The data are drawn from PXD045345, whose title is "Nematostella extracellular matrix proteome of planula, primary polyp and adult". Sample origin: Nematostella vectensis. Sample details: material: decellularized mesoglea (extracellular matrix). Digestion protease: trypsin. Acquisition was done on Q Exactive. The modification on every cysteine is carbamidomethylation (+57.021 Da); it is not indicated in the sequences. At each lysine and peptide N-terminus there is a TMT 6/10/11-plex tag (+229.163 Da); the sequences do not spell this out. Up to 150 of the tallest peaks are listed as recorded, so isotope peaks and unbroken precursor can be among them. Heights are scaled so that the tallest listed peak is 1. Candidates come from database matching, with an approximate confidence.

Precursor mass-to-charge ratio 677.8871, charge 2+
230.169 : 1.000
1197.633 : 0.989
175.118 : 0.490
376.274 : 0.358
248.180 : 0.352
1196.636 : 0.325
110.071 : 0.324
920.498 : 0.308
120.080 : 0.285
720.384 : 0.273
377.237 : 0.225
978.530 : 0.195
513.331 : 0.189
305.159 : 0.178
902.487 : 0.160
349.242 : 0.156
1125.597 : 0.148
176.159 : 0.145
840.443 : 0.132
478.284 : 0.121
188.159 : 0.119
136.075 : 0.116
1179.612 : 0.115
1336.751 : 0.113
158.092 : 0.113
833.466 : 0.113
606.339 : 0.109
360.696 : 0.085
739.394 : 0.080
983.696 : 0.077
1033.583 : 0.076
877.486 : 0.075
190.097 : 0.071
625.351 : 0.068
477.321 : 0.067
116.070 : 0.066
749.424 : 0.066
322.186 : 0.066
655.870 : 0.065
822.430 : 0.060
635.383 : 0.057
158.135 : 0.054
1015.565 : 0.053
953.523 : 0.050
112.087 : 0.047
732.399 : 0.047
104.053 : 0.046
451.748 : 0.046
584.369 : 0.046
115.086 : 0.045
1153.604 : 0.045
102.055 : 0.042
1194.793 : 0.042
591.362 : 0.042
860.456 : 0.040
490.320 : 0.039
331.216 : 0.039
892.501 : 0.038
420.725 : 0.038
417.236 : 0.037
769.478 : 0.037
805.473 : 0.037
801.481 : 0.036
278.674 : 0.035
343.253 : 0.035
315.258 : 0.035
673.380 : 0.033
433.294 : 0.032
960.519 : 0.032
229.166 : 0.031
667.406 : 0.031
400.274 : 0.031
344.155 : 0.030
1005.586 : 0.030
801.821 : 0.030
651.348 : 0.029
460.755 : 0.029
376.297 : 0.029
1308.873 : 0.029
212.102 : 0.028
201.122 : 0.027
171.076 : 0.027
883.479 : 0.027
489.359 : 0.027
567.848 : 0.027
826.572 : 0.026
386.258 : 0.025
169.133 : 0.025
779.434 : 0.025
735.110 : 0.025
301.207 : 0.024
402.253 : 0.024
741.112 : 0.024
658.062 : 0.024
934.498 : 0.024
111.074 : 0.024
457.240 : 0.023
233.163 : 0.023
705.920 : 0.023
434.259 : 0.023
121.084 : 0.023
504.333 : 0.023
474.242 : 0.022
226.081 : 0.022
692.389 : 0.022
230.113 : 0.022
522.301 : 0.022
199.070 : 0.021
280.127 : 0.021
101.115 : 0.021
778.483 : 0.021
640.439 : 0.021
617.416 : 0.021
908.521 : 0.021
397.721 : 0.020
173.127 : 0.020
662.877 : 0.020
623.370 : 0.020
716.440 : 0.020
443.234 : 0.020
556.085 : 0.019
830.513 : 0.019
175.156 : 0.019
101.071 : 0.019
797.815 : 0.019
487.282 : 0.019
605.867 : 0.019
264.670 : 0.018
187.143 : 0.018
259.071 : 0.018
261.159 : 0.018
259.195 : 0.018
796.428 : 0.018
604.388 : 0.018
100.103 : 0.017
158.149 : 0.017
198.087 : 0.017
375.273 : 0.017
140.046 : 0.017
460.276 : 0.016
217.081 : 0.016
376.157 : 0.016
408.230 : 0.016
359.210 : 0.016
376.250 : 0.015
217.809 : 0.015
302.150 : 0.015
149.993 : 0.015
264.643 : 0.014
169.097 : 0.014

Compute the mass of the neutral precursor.
Applying (m/z − 1.00728) × 2 yields 1353.760 Da.

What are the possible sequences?
FTQNLSIFR, probability 0.99

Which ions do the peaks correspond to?
101.07 -> Imm-Q, 112.09 -> Imm-R-NH3, 120.08 -> Imm-F, 121.08 -> Imm-F M+1, 158.09 -> y1-NH3, 175.12 -> y1, 230.17 -> intact tag, 305.16 -> y2-NH3, 322.19 -> y2, 344.16 -> internal-TQN, 349.24 -> a1, 377.24 -> b1, 457.24 -> internal-TQNL, 460.28 -> b2-H2O, 478.28 -> b2, 522.30 -> y4, 606.34 -> b3, 635.38 -> y5, 692.39 -> a4, 720.38 -> b4, 732.40 -> y6-NH3, 749.42 -> y6, 805.47 -> a5, 833.47 -> b5, 860.46 -> y7-NH3, 877.49 -> y7, 892.50 -> a6, 902.49 -> b6-H2O, 920.50 -> b6, 960.52 -> y8-H2O, 978.53 -> y8, 1005.59 -> a7, 1015.57 -> b7-H2O, 1033.58 -> b7

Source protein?
Importin N-terminal domain-containing protein (NEMVEDRAFT_v1g30364, A7RIM5), residues 1052 to 1060.

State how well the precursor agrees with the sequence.
Against the calculated m/z of 677.8877, the error is -0.8 ppm.